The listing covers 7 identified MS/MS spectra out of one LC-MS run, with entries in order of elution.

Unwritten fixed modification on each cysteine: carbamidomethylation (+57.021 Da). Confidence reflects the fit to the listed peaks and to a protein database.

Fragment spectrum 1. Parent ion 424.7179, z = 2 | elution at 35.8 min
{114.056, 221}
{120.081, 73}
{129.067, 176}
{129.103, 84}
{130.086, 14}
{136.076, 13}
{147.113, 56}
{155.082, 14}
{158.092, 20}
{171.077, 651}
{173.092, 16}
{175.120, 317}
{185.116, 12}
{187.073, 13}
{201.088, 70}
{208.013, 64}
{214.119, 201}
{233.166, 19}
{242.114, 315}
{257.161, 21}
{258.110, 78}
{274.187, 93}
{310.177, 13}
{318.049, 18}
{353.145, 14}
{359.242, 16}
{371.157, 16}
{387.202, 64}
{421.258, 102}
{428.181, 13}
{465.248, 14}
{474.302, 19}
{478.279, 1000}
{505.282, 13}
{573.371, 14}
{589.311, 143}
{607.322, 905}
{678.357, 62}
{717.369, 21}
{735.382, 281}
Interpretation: (+42.01)-AGAEGFVR, 99%
Bonds covered: 7 of 7
From protein: Protein HTATIP2 (HTATIP2, Q9BUP3)
Organism: Homo sapiens
Ions assigned:
m/z 175.120: y1
m/z 274.187: y2
m/z 421.258: y3
m/z 478.279: y4
m/z 607.322: y5
m/z 678.357: y6
m/z 735.382: y7
m/z 114.056: b1
m/z 171.077: b2
m/z 242.114: b3
m/z 371.157: b4
m/z 428.181: b5
m/z 158.092: y1-NH3
m/z 257.161: y2-NH3
m/z 589.311: y5-H2O
m/z 717.369: y7-H2O
m/z 353.145: b4-H2O
m/z 214.119: a3
m/z 129.067: internal GA
m/z 173.092: internal AE-CO
m/z 187.073: internal EG
m/z 201.088: internal AE
m/z 258.110: internal GAE
m/z 120.081: F immonium

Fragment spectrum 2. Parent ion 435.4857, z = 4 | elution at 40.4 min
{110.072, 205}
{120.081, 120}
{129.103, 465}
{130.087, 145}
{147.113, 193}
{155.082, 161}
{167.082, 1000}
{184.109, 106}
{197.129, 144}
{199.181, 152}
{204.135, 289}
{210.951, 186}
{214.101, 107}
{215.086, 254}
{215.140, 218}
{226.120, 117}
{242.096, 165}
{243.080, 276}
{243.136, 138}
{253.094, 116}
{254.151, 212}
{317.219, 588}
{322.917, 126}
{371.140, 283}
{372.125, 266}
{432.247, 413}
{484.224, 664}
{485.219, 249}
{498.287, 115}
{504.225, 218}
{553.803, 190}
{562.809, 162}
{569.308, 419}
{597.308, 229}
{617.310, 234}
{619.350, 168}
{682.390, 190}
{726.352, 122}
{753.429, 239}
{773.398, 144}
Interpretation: QMELLENKAIHDLGK, 99%
Bonds covered: 10 of 14
From protein: Protein HTATIP2 (HTATIP2, Q9BUP3)
Organism: Homo sapiens
Ions assigned:
m/z 147.113: y1
m/z 204.135: y2
m/z 317.219: y3
m/z 432.247: y4
m/z 569.308: y5
m/z 682.390: y6
m/z 753.429: y7
m/z 498.287: y9(2+)
m/z 562.809: y10(2+)
m/z 619.350: y11(2+)
m/z 129.103: y1-H2O
m/z 130.087: y1-NH3
m/z 553.803: y10-H2O(2+)
m/z 242.096: b2-H2O
m/z 243.080: b2-NH3
m/z 371.140: b3-H2O
m/z 372.125: b3-NH3
m/z 484.224: b4-H2O
m/z 597.308: b5-H2O
m/z 726.352: b6-H2O
m/z 215.140: internal EL-CO
m/z 243.136: internal EL
m/z 253.094: internal HD
m/z 110.072: H immonium

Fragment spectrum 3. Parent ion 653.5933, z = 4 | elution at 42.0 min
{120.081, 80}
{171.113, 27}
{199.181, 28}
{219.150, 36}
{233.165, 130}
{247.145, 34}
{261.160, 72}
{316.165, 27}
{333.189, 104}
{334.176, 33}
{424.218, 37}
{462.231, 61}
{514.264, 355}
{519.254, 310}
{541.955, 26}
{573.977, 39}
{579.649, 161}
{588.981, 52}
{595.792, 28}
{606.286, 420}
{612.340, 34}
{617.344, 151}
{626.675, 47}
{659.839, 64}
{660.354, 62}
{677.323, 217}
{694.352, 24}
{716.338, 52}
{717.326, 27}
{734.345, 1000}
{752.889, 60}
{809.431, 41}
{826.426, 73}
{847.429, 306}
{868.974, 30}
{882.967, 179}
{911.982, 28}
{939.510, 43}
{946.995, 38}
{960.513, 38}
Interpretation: LREDFRMQNKSVFILGASGETGR, 99%
Bonds covered: 12 of 22
From protein: Protein HTATIP2 (HTATIP2, Q9BUP3)
Organism: Homo sapiens
Ions assigned:
m/z 333.189: y3
m/z 462.231: y4
m/z 519.254: y5
m/z 606.286: y6
m/z 677.323: y7
m/z 734.345: y8
m/z 847.429: y9
m/z 424.218: y9(2+)
m/z 960.513: y10
m/z 514.264: b4
m/z 595.792: b9(2+)
m/z 659.839: b10(2+)
m/z 752.889: b12(2+)
m/z 826.426: b13(2+)
m/z 882.967: b14(2+)
m/z 588.981: b14(3+)
m/z 939.510: b15(2+)
m/z 626.675: b15(3+)
m/z 316.165: y3-NH3
m/z 716.338: y8-H2O
m/z 694.352: b11-H2O(2+)
m/z 171.113: internal LG
m/z 219.150: internal VF-CO
m/z 233.165: internal FI-CO
m/z 247.145: internal VF
m/z 261.160: internal FI
m/z 334.176: internal SVF
m/z 120.081: F immonium

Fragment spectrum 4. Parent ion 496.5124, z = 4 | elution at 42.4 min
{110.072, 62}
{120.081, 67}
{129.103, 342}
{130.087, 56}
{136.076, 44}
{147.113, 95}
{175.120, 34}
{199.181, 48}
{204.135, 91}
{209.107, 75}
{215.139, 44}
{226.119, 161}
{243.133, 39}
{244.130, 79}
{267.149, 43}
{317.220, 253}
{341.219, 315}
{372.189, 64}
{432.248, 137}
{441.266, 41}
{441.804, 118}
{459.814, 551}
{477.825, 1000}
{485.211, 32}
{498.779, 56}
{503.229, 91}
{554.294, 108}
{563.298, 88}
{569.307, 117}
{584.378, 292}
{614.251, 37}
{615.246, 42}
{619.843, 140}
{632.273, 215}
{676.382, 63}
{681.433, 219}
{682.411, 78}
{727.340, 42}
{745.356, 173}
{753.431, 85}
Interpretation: DKQMELLEN(+0.98)KAIHDLGK, 99%
Bonds covered: 14 of 16
From protein: Protein HTATIP2 (HTATIP2, Q9BUP3)
Organism: Homo sapiens
Ions assigned:
m/z 147.113: y1
m/z 204.135: y2
m/z 317.220: y3
m/z 432.248: y4
m/z 569.307: y5
m/z 753.431: y7
m/z 441.266: y8(2+)
m/z 498.779: y9(2+)
m/z 563.298: y10(2+)
m/z 619.843: y11(2+)
m/z 676.382: y12(2+)
m/z 244.130: b2
m/z 372.189: b3
m/z 503.229: b4
m/z 632.273: b5
m/z 745.356: b6
m/z 129.103: y1-H2O
m/z 130.087: y1-NH3
m/z 554.294: y10-H2O(2+)
m/z 226.119: b2-H2O
m/z 615.246: b5-NH3
m/z 727.340: b6-H2O
m/z 215.139: internal EL-CO
m/z 243.133: internal EL
m/z 110.072: H immonium

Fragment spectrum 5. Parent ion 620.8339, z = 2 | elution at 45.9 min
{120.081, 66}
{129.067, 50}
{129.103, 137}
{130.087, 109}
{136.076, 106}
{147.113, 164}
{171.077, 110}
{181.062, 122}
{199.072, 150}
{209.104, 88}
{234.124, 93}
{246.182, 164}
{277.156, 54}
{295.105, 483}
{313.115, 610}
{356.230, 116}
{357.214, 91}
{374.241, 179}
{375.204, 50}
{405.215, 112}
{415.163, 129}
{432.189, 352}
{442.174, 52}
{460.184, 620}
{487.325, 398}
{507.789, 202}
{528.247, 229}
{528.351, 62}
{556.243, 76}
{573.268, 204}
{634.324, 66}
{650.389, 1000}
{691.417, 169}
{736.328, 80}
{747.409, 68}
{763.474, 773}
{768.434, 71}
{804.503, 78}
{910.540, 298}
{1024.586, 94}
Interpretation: (+42.01)-SSNFLYLQVK, 99%
Bonds covered: 8 of 9
From protein: Protein HTATIP2 (HTATIP2, Q9BUP3)
Organism: Homo sapiens
Ions assigned:
m/z 147.113: y1
m/z 246.182: y2
m/z 374.241: y3
m/z 487.325: y4
m/z 650.389: y5
m/z 763.474: y6
m/z 910.540: y7
m/z 1024.586: y8
m/z 129.103: y1-H2O
m/z 130.087: y1-NH3
m/z 356.230: y3-H2O
m/z 357.214: y3-NH3
m/z 199.072: b2-H2O
m/z 313.115: b3-H2O
m/z 460.184: b4-H2O
m/z 573.268: b5-H2O
m/z 736.328: b6-H2O
m/z 277.156: internal LY
m/z 375.204: internal NFL
m/z 405.215: internal YLQ
m/z 120.081: F immonium
m/z 136.076: Y immonium

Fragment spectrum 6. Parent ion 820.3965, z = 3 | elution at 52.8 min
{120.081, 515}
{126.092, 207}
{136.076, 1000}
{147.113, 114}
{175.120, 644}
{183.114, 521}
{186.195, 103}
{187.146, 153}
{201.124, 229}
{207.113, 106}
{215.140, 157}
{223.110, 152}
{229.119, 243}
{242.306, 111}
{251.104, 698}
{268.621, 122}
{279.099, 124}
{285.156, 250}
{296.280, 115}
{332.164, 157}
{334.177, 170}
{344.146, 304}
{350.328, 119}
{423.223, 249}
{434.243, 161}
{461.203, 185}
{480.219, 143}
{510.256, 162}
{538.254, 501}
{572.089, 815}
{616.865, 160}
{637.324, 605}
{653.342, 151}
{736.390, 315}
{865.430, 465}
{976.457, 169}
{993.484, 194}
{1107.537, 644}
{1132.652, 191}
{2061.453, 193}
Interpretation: (+42.01)-LTFDEEAYKNVNQEVVDFEK, 85%; else LTFDEEAYK(+42.01)NVNQEVVDFEK, 5%
Bonds covered: 8 of 19
From protein: Protein HTATIP2 (HTATIP2, Q9BUP3)
Organism: Homo sapiens
Ions assigned (best match):
m/z 147.113: y1
m/z 423.223: y3
m/z 538.254: y4
m/z 637.324: y5
m/z 736.390: y6
m/z 865.430: y7
m/z 993.484: y8
m/z 1107.537: y9
m/z 976.457: y8-NH3
m/z 201.124: internal EV-CO
m/z 229.119: internal EV
m/z 120.081: F immonium
m/z 136.076: Y immonium

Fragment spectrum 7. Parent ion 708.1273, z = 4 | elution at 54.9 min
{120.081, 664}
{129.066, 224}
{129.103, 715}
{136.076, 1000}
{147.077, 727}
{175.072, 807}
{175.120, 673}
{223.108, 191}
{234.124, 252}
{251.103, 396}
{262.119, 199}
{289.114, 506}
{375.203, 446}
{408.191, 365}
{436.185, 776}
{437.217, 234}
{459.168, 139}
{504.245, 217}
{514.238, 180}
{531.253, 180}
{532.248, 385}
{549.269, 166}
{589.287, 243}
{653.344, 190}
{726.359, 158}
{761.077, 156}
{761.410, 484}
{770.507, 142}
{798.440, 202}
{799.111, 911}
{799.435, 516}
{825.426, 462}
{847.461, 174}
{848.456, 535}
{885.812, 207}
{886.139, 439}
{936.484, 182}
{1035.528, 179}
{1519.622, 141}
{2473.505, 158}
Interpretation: SSNFLYLQVKGEVEAKVEELKFDR as its M+1 isotope, 90%
Bonds covered: 8 of 23
From protein: Protein HTATIP2 (HTATIP2, Q9BUP3)
Organism: Homo sapiens
Ions assigned:
m/z 175.120: y1
m/z 437.217: y3
m/z 936.484: y7
m/z 798.440: y20(3+)
m/z 847.461: y21(3+)
m/z 175.072: b2
m/z 289.114: b3
m/z 436.185: b4
m/z 549.269: b5
m/z 825.426: b7
m/z 531.253: b5-H2O
m/z 532.248: b5-NH3
m/z 147.077: a2
m/z 408.191: a4
m/z 234.124: internal NF-CO
m/z 262.119: internal NF
m/z 375.203: internal NFL
m/z 120.081: F immonium
m/z 136.076: Y immonium

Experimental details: The sample comes from Homo sapiens. The proteins underwent trypsin digestion. Peptides were fragmented with HCD.